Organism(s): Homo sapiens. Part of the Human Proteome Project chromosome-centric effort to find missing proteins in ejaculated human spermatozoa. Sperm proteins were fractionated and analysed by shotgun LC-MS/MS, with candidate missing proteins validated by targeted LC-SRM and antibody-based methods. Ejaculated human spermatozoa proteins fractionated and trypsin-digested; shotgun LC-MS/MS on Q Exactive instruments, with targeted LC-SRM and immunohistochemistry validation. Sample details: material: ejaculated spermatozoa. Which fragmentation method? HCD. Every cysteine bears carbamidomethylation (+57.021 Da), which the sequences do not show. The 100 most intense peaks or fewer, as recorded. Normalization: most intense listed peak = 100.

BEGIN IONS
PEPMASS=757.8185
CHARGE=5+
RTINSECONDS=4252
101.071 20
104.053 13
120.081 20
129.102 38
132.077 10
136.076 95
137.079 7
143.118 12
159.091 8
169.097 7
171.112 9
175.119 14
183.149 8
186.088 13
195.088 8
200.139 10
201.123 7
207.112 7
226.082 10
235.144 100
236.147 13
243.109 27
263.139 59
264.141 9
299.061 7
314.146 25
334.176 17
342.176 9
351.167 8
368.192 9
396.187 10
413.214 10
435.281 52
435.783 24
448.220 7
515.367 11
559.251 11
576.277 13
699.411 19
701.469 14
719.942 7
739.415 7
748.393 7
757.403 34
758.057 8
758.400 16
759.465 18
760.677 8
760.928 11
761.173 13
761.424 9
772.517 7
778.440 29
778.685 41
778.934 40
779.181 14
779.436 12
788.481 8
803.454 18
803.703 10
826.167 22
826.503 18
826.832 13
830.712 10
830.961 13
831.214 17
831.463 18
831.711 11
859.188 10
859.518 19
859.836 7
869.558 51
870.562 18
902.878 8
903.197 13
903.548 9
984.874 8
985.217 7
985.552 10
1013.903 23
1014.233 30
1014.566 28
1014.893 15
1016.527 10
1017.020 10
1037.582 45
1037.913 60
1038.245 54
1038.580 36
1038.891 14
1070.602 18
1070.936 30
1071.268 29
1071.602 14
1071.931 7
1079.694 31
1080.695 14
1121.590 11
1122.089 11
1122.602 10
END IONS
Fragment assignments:
175.119,y1 +R
515.367,y4 +VLK
701.469,y6 +SV
869.558,y8 +PA
435.281,y8 2+
1079.694,y10 +PI
719.942,y14 2+
759.465,y21 3+
826.167,y23 3+ +SL
859.188,y24 3+ +V
902.878,y25 3+ +M
1013.903,y28 3+ +SDM
1037.582,y29 3+ +A
1070.602,y30 3+ +V
263.139,b2 +VY
334.176,b3 +A
448.220,b4 +N
576.277,b5 +Q
200.139,y3-NH3 2+
559.251,b5-NH3
235.144,a2
143.118,int. VA-CO
169.097,int. PA
171.112,int. VA
186.088,int. AN
201.123,int. SL
243.109,int. NQ
314.146,int. ANQ
342.176,int. NQV
413.214,int. ANQV
101.071,immonium Q
104.053,immonium M
136.076,immonium Y
137.079,immonium Y M+1
236.147,a2 M+1
264.141,b2 M+1
435.783,y8 2+ M+1
826.503,y23 3+ M+1
826.832,y23 3+ M+2
859.518,y24 3+ M+1
870.562,y8 M+1
1014.233,y28 3+ M+1
1014.566,y28 3+ M+2
1014.893,y28 3+ M+3
1037.913,y29 3+ M+1
1038.245,y29 3+ M+2
1038.580,y29 3+ M+3
1070.936,y30 3+ M+1
1071.268,y30 3+ M+2
1071.602,y30 3+ M+3
1080.695,y10 M+1
Candidates, best first:
* VYANQVASDMMVSLMKTLKVHSSGKPIPASVVLKR, probability 0.99
Calculated mass: 3784.0566 Da | Precursor mass error: -0.1 ppm | Intensity explained: 65% | Cleavages seen: 16 of 34 | Species: Homo sapiens | Neutral mass: 3784.056 Da | Order taken from the database: V1-Y2, S8-M10, S13-L14, M15-H21, S22-K25, P26-I27, P28-A29, S30-V31, V32-K34